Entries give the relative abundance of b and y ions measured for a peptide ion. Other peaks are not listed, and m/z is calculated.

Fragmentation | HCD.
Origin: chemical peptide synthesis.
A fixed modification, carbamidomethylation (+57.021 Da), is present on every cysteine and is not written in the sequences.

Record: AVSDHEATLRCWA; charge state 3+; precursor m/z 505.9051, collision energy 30
171.113 24 b2
258.145 5 b3
276.134 6 y2
436.165 4 y3
540.775 4 b10^2
572.272 28 y9^2
592.266 11 y4
620.791 6 b11^2
629.785 4 y10^2
673.301 100 y11^2
705.350 13 y5
722.836 14 y12^2
806.398 15 y6
877.435 23 y7
1006.477 20 y8

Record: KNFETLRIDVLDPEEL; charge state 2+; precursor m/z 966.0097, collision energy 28
132.102 3 y1
261.145 5 y2
487.240 100 y4
519.256 3 b4
559.304 4 b9^2
602.267 15 y5
665.380 8 b11^2
722.893 45 b12^2
733.388 2 b6
771.420 4 b13^2
814.419 3 y7
835.941 29 b14^2
889.489 5 b7
900.462 50 b15^2
929.446 2 y8
1002.573 3 b8
1117.600 10 b9
1198.631 2 y10
1216.668 7 b10
1329.753 15 b11
1444.779 39 b12

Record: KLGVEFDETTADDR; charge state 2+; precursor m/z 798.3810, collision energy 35
175.119 55 y1
242.186 12 b2
290.146 100 y2
299.208 7 b3
398.276 9 b4
405.173 5 y3
476.210 6 y4
527.319 6 b5
577.258 9 y5
674.387 3 b6
678.305 21 y6
807.348 39 y7
918.457 2 b8
922.375 24 y8
1069.443 38 y9
1198.486 37 y10
1297.554 8 y11
1306.616 3 b12
1354.576 38 y12
1467.660 8 y13

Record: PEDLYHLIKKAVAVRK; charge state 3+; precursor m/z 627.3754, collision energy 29
147.113 76 y1
227.103 73 b2
342.130 49 b3
378.172 23 b6^2
386.264 23 y7^2
434.714 23 b7^2
450.311 16 y8^2
455.214 31 b4
473.319 57 y4
506.853 8 y9^2
555.303 19 b9^2
563.395 18 y10^2
572.388 52 y5
619.351 61 b10^2
631.925 29 y11^2
643.425 100 y6
654.869 18 b11^2
704.403 14 b12^2
713.456 41 y12^2
755.336 19 b6
771.520 47 y7
789.456 34 b14^2
827.512 83 y14^2
868.420 30 b7
892.033 50 y15^2
899.615 21 y8
981.504 27 b8